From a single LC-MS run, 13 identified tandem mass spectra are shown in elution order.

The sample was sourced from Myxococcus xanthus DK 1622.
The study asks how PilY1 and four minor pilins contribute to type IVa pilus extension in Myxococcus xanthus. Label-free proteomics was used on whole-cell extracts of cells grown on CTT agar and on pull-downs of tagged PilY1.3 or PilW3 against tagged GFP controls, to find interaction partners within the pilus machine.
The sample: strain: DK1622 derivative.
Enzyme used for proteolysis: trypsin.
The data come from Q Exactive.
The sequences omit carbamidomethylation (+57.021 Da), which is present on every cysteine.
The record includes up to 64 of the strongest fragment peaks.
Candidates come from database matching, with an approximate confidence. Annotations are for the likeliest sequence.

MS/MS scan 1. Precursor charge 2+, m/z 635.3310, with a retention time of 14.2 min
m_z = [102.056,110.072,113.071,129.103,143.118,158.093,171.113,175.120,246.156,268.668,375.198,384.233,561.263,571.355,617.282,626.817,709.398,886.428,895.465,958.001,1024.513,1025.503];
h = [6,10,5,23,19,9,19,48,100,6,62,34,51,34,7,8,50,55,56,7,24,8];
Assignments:
| m/z | ion |
|---|---|
| 175.120 | y1 |
| 246.156 | y2 |
| 375.198 | y3 |
| 561.263 | y5 |
| 886.428 | y8 |
| 171.113 | b2 |
| 384.233 | b4 |
| 709.398 | b7 |
| 895.465 | b9 |
| 1024.513 | b10 |
| 158.093 | y1-NH3 |
| 1025.503 | y9-NH3 |
| 143.118 | a2 |
| 626.817 | prec-NH3++ |
| 102.056 | imm E |
Proposed peptides:
1) VAGRPLDADEAR (99%)
Mods: none | Precursor error: +0.1 ppm | Order not shown by the fragments: V1-A2, G3-R4, P5-D7, A8-D9

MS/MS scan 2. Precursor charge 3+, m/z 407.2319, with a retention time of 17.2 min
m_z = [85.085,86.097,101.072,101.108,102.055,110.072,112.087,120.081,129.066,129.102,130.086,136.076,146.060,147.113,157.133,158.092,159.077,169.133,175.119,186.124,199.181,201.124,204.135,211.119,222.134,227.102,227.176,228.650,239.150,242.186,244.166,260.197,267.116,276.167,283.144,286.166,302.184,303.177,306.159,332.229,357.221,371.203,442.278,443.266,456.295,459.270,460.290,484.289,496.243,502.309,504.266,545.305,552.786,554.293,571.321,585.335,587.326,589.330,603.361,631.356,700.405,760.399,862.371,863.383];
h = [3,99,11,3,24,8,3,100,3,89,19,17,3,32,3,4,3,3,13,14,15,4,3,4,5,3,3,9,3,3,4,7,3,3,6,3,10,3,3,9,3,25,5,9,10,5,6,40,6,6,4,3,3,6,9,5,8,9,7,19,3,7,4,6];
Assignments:
| m/z | ion |
|---|---|
| 147.113 | y1 |
| 332.229 | y3 |
| 460.290 | y4 |
| 589.330 | y5 |
| 371.203 | b3 |
| 484.289 | b4 |
| 631.356 | b5 |
| 760.399 | b6 |
| 129.102 | y1-H2O |
| 130.086 | y1-NH3 |
| 442.278 | y4-H2O |
| 443.266 | y4-NH3 |
| 222.134 | y4-NH3++ |
| 571.321 | y5-H2O |
| 286.166 | y5-H2O++ |
| 239.150 | b2-NH3 |
| 120.081 | b2-NH3++ |
| 456.295 | a4 |
| 603.361 | a5 |
| 186.124 | int GK |
| 86.097 | imm L/I |
| 101.072 | imm Q |
| 101.108 | imm K |
| 102.055 | imm E |
| 112.087 | imm R-NH3 |
Proposed peptides:
1) VRDLFEQGKK (99%)
Mods: none | Precursor error: +1.5 ppm | Order not shown by the fragments: V1-D3, G8-K9

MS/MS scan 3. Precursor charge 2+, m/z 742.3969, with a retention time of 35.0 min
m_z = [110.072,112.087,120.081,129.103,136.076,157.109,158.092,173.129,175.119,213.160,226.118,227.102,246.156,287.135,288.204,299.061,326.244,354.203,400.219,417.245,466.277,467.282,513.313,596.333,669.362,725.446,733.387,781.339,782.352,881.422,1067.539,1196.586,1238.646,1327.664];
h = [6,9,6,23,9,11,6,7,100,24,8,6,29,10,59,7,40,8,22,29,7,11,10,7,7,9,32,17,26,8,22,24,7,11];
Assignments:
| m/z | ion |
|---|---|
| 175.119 | y1 |
| 288.204 | y2 |
| 417.245 | y3 |
| 1327.664 | y12 |
| 669.362 | b6 |
| 1067.539 | b10 |
| 1196.586 | b11 |
| 157.109 | y1-H2O |
| 158.092 | y1-NH3 |
| 400.219 | y3-NH3 |
| 733.387 | prec-H2O++ |
| 112.087 | imm R-NH3 |
Proposed peptides:
1) RPSQSLPVSDELR (90%)
Mods: none | Precursor error: +0.1 ppm | Order not shown by the fragments: P2-L6, P7-D10

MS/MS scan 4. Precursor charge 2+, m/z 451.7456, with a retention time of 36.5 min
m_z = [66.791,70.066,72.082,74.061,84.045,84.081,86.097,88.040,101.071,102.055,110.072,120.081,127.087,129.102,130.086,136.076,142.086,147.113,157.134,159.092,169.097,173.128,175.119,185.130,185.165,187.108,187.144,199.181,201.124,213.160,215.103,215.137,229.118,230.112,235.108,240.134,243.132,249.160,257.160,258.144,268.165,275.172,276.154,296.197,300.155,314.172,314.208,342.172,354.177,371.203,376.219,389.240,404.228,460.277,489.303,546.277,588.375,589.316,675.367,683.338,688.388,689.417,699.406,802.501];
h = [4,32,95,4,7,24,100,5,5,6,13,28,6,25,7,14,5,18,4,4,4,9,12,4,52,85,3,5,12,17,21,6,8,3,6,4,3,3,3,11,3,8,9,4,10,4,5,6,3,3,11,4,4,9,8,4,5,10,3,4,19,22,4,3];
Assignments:
| m/z | ion |
|---|---|
| 147.113 | y1 |
| 276.154 | y2 |
| 389.240 | y3 |
| 460.277 | y4 |
| 589.316 | y5 |
| 688.388 | y6 |
| 215.103 | b2 |
| 314.172 | b3 |
| 129.102 | y1-H2O |
| 130.086 | y1-NH3 |
| 258.144 | y2-H2O |
| 88.040 | a1 |
| 187.108 | a2 |
| 157.134 | int AL-CO |
| 185.130 | int AL |
| 201.124 | int VE-CO |
| 215.137 | int LE-CO |
| 229.118 | int VE |
| 243.132 | int LE |
| 300.155 | int VEA |
| 72.082 | imm V |
| 84.045 | imm E-H2O |
| 84.081 | imm K-NH3 |
| 86.097 | imm L/I |
| 102.055 | imm E |
Proposed peptides:
1) DVVEALEK (99%)
Mods: none | Precursor error: +1.1 ppm | Order not shown by the fragments: D1-V2
Likely co-fragmented peptide: VLTVLTQK/2 at m/z 451.29, with b2 213.160, y2 275.172, b3 314.208, y3 376.219, y4 489.303, y5 588.375, y6 689.417, y7 802.501

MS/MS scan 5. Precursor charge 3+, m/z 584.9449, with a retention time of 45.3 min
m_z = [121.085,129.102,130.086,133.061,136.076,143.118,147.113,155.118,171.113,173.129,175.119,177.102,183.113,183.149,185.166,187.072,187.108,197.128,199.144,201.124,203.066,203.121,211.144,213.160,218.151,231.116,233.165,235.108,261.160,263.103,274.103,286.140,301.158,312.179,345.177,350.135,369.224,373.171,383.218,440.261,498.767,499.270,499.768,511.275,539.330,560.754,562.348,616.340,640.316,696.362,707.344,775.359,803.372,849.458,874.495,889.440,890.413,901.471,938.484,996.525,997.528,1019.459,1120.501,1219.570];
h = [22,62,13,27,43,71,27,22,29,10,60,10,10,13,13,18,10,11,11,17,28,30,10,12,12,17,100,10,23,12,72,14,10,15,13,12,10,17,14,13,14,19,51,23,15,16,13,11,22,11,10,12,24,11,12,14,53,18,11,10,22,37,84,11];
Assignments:
| m/z | ion |
|---|---|
| 175.119 | y1 |
| 312.179 | y2 |
| 383.218 | y3 |
| 511.275 | y4 |
| 640.316 | y5 |
| 803.372 | y6 |
| 890.413 | y7 |
| 1019.459 | y8 |
| 1120.501 | y9 |
| 560.754 | y9++ |
| 1219.570 | y10 |
| 261.160 | b2 |
| 233.165 | a2 |
| 274.103 | int SDA |
| 286.140 | int DAV |
| 350.135 | int FSD |
| 373.171 | int SDAV |
| 136.076 | imm Y |
Proposed peptides:
1) LFSDAVTESYEQAHR (99%)
Mods: none | Precursor error: +0.8 ppm | Order not shown by the fragments: L1-F2, S3-A5

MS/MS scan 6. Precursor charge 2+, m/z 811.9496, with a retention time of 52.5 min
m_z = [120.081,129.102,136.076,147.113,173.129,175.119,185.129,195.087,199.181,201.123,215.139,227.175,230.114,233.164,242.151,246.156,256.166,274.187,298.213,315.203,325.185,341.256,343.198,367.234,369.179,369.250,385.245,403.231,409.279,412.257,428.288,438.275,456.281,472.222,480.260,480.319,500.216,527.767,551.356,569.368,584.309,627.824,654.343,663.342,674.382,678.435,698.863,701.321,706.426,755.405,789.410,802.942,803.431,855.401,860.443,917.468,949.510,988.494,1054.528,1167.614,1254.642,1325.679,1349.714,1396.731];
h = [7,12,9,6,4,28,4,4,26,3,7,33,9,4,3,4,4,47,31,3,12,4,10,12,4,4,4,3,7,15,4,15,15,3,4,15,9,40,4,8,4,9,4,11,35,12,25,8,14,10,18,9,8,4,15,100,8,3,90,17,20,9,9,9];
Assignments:
| m/z | ion |
|---|---|
| 175.119 | y1 |
| 274.187 | y2 |
| 403.231 | y3 |
| 674.382 | y6 |
| 789.410 | y7 |
| 860.443 | y8 |
| 917.468 | y9 |
| 1054.528 | y10 |
| 527.767 | y10++ |
| 1167.614 | y11 |
| 584.309 | y11++ |
| 1254.642 | y12 |
| 627.824 | y12++ |
| 1325.679 | y13 |
| 663.342 | y13++ |
| 1396.731 | y14 |
| 698.863 | y14++ |
| 755.405 | y15++ |
| 227.175 | b2 |
| 298.213 | b3 |
| 369.250 | b4 |
| 456.281 | b5 |
| 569.368 | b6 |
| 706.426 | b7 |
| 949.510 | b10 |
| 1349.714 | b14 |
| 654.343 | y13-H2O++ |
| 438.275 | b5-H2O |
| 551.356 | b6-H2O |
| 199.181 | a2 |
| 341.256 | a4 |
| 428.288 | a5 |
| 802.942 | prec-H2O++ |
| 803.431 | prec-NH3++ |
| 173.129 | int SL-CO |
| 185.129 | int LA |
| 195.087 | int HG |
| 201.123 | int SL |
| 230.114 | int AAS |
| 256.166 | int LAA |
| 343.198 | int LAAS |
Proposed peptides:
1) LLAASLHGADASLEVR (99%)
Mods: none | Precursor error: +3.6 ppm | Order not shown by the fragments: A11-L13

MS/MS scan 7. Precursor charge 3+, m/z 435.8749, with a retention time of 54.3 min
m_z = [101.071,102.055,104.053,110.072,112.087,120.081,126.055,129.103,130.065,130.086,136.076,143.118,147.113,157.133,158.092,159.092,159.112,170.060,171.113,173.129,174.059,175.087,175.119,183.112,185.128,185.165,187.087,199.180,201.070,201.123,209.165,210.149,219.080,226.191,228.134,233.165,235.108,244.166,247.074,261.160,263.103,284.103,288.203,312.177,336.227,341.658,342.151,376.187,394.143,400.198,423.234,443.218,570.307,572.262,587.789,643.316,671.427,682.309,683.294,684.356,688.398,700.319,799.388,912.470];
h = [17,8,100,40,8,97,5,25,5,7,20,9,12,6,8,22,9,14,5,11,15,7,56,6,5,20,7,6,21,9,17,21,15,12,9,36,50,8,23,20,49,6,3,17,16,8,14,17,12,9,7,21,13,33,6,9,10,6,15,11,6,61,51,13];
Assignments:
| m/z | ion |
|---|---|
| 175.119 | y1 |
| 312.177 | y2 |
| 443.218 | y3 |
| 572.262 | y4 |
| 700.319 | y5 |
| 799.388 | y6 |
| 400.198 | y6++ |
| 912.470 | y7 |
| 587.789 | y9++ |
| 247.074 | b2 |
| 394.143 | b3 |
| 158.092 | y1-NH3 |
| 682.309 | y5-H2O |
| 683.294 | y5-NH3 |
| 341.658 | y5-H2O++ |
| 342.151 | y5-NH3++ |
| 219.080 | a2 |
| 228.134 | int VQ |
| 233.165 | int FL-CO |
| 235.108 | int DF-CO |
| 261.160 | int FL |
| 263.103 | int DF |
| 376.187 | int DFL |
| 101.071 | imm Q |
| 102.055 | imm E |
| 104.053 | imm M |
| 110.072 | imm H |
| 112.087 | imm R-NH3 |
| 120.081 | imm F |
Proposed peptides:
1) MDFLVQEMHR (99%)
Mods: none | Precursor error: +1.8 ppm | Order not shown by the fragments: none

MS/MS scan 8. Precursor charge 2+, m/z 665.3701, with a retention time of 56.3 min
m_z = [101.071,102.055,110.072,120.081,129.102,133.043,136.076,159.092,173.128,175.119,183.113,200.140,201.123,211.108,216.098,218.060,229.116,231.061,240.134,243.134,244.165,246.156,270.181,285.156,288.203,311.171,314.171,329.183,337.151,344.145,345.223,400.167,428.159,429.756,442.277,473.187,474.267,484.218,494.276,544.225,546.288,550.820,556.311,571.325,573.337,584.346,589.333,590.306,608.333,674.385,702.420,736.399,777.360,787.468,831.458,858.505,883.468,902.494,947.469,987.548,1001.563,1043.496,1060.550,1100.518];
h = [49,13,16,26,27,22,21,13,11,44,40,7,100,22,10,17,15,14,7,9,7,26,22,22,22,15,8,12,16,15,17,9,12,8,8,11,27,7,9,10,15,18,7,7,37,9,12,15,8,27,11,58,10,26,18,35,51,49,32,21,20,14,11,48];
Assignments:
| m/z | ion |
|---|---|
| 175.119 | y1 |
| 246.156 | y2 |
| 589.333 | y5 |
| 702.420 | y6 |
| 831.458 | y7 |
| 902.494 | y8 |
| 1001.563 | y9 |
| 201.123 | b2 |
| 329.183 | b3 |
| 571.325 | y5-H2O |
| 556.311 | y10-H2O++ |
| 183.113 | b2-H2O |
| 311.171 | b3-H2O |
| 173.128 | a2 |
| 314.171 | int AEL |
| 101.071 | imm Q |
| 102.055 | imm E |
Proposed peptides:
1) LSQVAELTLEAR (99%)
Mods: none | Precursor error: -3.3 ppm | Order not shown by the fragments: L1-S2, T8-E10
Likely co-fragmented peptide: DDLEALKEELR/2 at m/z 665.85, with b2 231.061, y2 288.203, b3 344.145, b4 473.187, b5 544.225, y4 546.288, y5 674.385, y6 787.468, y7 858.505, y8 987.548, b9 1043.496

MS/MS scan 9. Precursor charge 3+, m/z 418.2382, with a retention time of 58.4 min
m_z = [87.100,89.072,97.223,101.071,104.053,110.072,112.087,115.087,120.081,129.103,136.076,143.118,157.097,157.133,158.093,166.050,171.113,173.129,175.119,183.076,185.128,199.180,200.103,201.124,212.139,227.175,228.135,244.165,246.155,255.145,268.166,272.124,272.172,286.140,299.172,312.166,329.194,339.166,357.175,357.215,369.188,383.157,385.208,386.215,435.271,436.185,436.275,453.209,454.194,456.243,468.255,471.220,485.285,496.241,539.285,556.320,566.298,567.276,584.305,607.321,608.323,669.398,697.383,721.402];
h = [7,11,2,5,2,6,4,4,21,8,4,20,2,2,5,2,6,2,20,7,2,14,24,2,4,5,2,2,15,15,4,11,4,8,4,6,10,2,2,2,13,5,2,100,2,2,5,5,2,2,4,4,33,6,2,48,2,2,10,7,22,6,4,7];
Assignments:
| m/z | ion |
|---|---|
| 175.119 | y1 |
| 272.172 | y2 |
| 329.194 | y3 |
| 386.215 | y4 |
| 485.285 | y5 |
| 556.320 | y6 |
| 200.103 | b2 |
| 299.172 | b3 |
| 471.220 | b5 |
| 584.305 | b6 |
| 697.383 | b7 |
| 158.093 | y1-NH3 |
| 255.145 | y2-NH3 |
| 312.166 | y3-NH3 |
| 369.188 | y4-NH3 |
| 468.255 | y5-NH3 |
| 183.076 | b2-NH3 |
| 339.166 | b4-NH3 |
| 453.209 | b5-H2O |
| 454.194 | b5-NH3 |
| 566.298 | b6-H2O |
| 567.276 | b6-NH3 |
| 669.398 | a7 |
| 129.103 | int VG-CO |
| 143.118 | int AV-CO |
| 157.097 | int VG |
| 157.133 | int LA-CO |
| 171.113 | int AV |
| 185.128 | int LA |
| 199.180 | int LL-CO |
| 227.175 | int LL |
| 228.135 | int QV |
| 272.124 | int VGD |
| 286.140 | int GDL |
| 385.208 | int VGDL |
| 101.071 | imm Q |
| 112.087 | imm R-NH3 |
Proposed peptides:
1) AQVGDLLAVGGPR (99%)
Mods: none | Precursor error: -0.6 ppm | Order not shown by the fragments: A1-Q2, G4-D5

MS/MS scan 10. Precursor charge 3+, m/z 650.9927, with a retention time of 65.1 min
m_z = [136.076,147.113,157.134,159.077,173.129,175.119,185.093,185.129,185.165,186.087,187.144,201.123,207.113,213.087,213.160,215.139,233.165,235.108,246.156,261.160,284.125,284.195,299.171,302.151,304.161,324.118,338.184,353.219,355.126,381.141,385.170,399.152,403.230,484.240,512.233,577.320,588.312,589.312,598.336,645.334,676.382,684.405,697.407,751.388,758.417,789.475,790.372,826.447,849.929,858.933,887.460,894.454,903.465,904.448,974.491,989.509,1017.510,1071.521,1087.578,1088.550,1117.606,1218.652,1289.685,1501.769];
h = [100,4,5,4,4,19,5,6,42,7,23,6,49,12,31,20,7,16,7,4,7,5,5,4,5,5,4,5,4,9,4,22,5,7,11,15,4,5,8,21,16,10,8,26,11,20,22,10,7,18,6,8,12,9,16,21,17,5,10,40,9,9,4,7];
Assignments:
| m/z | ion |
|---|---|
| 175.119 | y1 |
| 338.184 | y2 |
| 598.336 | y4 |
| 697.407 | y5 |
| 826.447 | y6 |
| 989.509 | y7 |
| 1117.606 | y8 |
| 1218.652 | y9 |
| 1289.685 | y10 |
| 1501.769 | y12 |
| 751.388 | y12++ |
| 858.933 | y15++ |
| 894.454 | y16++ |
| 235.108 | b2 |
| 849.929 | y15-H2O++ |
| 207.113 | a2 |
| 186.087 | int AGG |
| 284.125 | int PDA |
| 385.170 | int TPDA |
| 136.076 | imm Y |
Proposed peptides:
1) YAGGTPDATKYEVFLYR (99%)
Mods: none | Precursor error: +2.0 ppm | Order not shown by the fragments: G3-T5, P6-D7, F14-L15
Likely co-fragmented peptide: VLANLNSWVER/2 at m/z 650.86, with b2 213.160, b3 284.195, y2 304.161, y3 403.230, y4 589.312, y7 903.465, y8 1017.510, y9 1088.550

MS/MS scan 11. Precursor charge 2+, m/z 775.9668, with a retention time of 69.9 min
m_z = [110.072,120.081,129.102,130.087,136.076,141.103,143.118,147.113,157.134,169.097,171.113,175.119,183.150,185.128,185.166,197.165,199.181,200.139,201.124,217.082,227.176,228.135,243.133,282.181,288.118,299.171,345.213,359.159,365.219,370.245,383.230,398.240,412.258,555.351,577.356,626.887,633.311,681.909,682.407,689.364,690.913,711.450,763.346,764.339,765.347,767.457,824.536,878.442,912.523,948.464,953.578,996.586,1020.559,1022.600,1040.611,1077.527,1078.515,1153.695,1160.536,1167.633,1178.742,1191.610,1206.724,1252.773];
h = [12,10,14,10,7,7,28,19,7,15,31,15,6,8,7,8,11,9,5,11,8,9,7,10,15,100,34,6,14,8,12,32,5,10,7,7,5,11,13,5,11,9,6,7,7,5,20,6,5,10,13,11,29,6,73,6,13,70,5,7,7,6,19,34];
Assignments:
| m/z | ion |
|---|---|
| 147.113 | y1 |
| 345.213 | y3 |
| 555.351 | y5 |
| 711.450 | y6 |
| 824.536 | y7 |
| 953.578 | y8 |
| 1040.611 | y9 |
| 1153.695 | y10 |
| 577.356 | y10++ |
| 1252.773 | y11 |
| 626.887 | y11++ |
| 690.913 | y12++ |
| 171.113 | b2 |
| 299.171 | b3 |
| 398.240 | b4 |
| 996.586 | b9 |
| 1206.724 | b11 |
| 129.102 | y1-H2O |
| 130.087 | y1-NH3 |
| 1022.600 | y9-H2O |
| 681.909 | y12-H2O++ |
| 682.407 | y12-NH3++ |
| 143.118 | a2 |
| 370.245 | a4 |
| 767.457 | prec-NH3++ |
| 200.139 | int QV-CO |
| 201.124 | int LS |
| 217.082 | int SE |
| 228.135 | int QV |
| 243.133 | int EL |
Proposed peptides:
1) GLQVLSELRPLPTK (99%)
Mods: none | Precursor error: -0.1 ppm | Order not shown by the fragments: G1-L2, P10-L11, P12-T13

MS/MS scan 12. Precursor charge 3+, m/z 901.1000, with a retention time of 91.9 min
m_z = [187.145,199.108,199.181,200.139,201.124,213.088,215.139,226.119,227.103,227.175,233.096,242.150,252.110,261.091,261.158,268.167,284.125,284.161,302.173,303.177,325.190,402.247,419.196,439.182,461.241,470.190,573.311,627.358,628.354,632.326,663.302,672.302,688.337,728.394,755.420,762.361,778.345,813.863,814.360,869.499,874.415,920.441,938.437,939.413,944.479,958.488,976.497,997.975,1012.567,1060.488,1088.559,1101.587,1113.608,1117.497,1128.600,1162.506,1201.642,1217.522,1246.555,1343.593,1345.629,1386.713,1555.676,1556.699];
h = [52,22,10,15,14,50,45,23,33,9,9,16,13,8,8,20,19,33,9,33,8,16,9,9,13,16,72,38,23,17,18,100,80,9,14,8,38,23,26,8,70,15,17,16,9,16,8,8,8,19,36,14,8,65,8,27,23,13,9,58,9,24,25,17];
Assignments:
| m/z | ion |
|---|---|
| 303.177 | y3 |
| 402.247 | y4 |
| 573.311 | y6 |
| 688.337 | y7 |
| 874.415 | y8 |
| 1060.488 | y10 |
| 1117.497 | y11 |
| 1246.555 | y12 |
| 1343.593 | y13 |
| 672.302 | y13++ |
| 1555.676 | y15 |
| 778.345 | y15++ |
| 813.863 | y16++ |
| 215.139 | b2 |
| 976.497 | b9 |
| 663.302 | y13-H2O++ |
| 728.394 | b7-H2O |
| 958.488 | b9-H2O |
| 1128.600 | b11-H2O |
| 187.145 | a2 |
| 199.108 | int PE-CO |
| 213.088 | int PD |
| 227.103 | int PE |
| 268.167 | int VAP |
| 284.125 | int APD |
| 439.182 | int PDPE |
| 470.190 | int PEGGE |
| 814.360 | y16++ 13C |
Proposed peptides:
1) TIVGFDLTEVAPDPEGGEWDGNVGAR (99%)
Mods: none | Precursor error: +4.2 ppm | Order not shown by the fragments: T1-I2, V3-E9, P12-D13, G17-E18, G21-N22, G24-R26

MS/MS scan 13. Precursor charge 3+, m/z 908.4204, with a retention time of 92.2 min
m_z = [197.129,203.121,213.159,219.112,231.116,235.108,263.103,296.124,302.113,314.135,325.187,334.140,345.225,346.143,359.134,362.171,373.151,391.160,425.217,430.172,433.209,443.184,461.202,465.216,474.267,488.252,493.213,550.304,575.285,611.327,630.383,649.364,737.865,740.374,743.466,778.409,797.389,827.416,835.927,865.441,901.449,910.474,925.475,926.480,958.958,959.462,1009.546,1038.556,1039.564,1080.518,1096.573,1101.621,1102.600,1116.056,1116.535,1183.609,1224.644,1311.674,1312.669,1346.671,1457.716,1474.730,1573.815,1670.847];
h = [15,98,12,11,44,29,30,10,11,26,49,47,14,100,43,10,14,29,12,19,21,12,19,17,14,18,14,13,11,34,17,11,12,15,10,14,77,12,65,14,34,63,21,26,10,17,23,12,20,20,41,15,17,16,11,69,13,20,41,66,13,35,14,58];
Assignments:
| m/z | ion |
|---|---|
| 345.225 | y3 |
| 474.267 | y4 |
| 611.327 | y5 |
| 740.374 | y6 |
| 797.389 | y7 |
| 910.474 | y8 |
| 1009.546 | y9 |
| 1096.573 | y10 |
| 1183.609 | y11 |
| 1346.671 | y12 |
| 1474.730 | y13 |
| 737.865 | y13++ |
| 1573.815 | y14 |
| 1670.847 | y15 |
| 835.927 | y15++ |
| 901.449 | y16++ |
| 958.958 | y17++ |
| 1080.518 | y19++ |
| 231.116 | b2 |
| 346.143 | b3 |
| 493.213 | b4 |
| 362.171 | y6-NH3++ |
| 1457.716 | y13-NH3 |
| 827.416 | y15-NH3++ |
| 203.121 | a2 |
| 465.216 | a4 |
| 197.129 | int PV |
| 213.159 | int VI |
| 219.112 | int FA |
| 235.108 | int DF-CO |
| 263.103 | int DF |
| 302.113 | int WD |
| 325.187 | int PVQ |
| 334.140 | int DFA |
| 359.134 | int GWD |
| 430.172 | int AGWD |
| 433.209 | int VDFA |
| 488.252 | int PVQY |
| 575.285 | int PVQYS |
| 959.462 | y17++ 13C |
Proposed peptides:
1) MVDFAGWDMPVQYSSVIGEHEAVR (90%)
Mods: none | Precursor error: -4.6 ppm | Order not shown by the fragments: M1-V2, G6-W7, A22-R24
Likely co-fragmented peptide: EFNISNALSASVGVSYR/2 at m/z 907.46, with b3 391.160, y3 425.217, y9 925.475, y10 1038.556